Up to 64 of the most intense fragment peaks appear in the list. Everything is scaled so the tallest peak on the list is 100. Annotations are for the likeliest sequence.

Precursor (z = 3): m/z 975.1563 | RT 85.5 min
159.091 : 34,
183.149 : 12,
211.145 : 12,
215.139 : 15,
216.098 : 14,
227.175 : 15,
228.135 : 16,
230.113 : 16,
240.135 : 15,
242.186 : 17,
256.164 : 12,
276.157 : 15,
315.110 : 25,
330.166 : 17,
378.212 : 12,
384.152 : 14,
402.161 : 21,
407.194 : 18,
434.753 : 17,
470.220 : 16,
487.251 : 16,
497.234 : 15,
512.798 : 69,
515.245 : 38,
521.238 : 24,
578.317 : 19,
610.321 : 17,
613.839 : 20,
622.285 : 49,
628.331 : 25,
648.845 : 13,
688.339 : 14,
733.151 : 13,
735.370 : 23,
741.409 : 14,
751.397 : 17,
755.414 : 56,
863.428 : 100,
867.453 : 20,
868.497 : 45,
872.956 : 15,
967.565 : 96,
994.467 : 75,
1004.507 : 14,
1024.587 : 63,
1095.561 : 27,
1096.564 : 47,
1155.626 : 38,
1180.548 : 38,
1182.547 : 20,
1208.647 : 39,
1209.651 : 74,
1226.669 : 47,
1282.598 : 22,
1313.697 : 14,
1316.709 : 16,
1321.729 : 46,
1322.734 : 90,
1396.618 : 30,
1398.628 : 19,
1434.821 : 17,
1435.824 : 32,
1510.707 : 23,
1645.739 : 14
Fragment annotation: 276.16 is y2 +EK | 407.19 is y3 +M | 521.24 is y4 +N | 622.29 is y5 +T | 735.37 is y6 +I | 863.43 is y8 +GA | 994.47 is y9 +M | 1180.55 is y10 +W | 1396.62 is y12 +DT | 755.41 is b6 | 378.21 is b6 2+ | 868.50 is b7 +I | 434.75 is b7 2+ | 967.57 is b8 +V | 1024.59 is b9 +G | 512.80 is b9 2+ | 1155.63 is b10 +M | 578.32 is b10 2+ | 1226.67 is b11 +A | 613.84 is b11 2+ | 1313.70 is b12 +S | 1208.65 is b11-H2O | 648.85 is b12-NH3 2+ | 242.19 is a2 | 215.14 is int(TL) | 216.10 is int(SQ) | 228.14 is int(LN) | 330.17 is int(TLD) | 159.09 is W immonium
First choice: (cam)-VLNRSQIVGMASTLDTWMGAITNMEK
Estimated confidence: medium, 70%
Precursor neutral mass: 2922.447 Da

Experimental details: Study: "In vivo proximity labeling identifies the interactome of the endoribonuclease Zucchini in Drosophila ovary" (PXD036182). This one is from Drosophila melanogaster. Recorded for this sample: material: ovary; genotype: transgenic Zucchini-TurboID; treatment: bait: Zucchini-TurboID; extract: streptavidin-enriched biotinylated peptides. Protease used: trypsin. Mass spectrometer Orbitrap Eclipse, fragmentation HCD.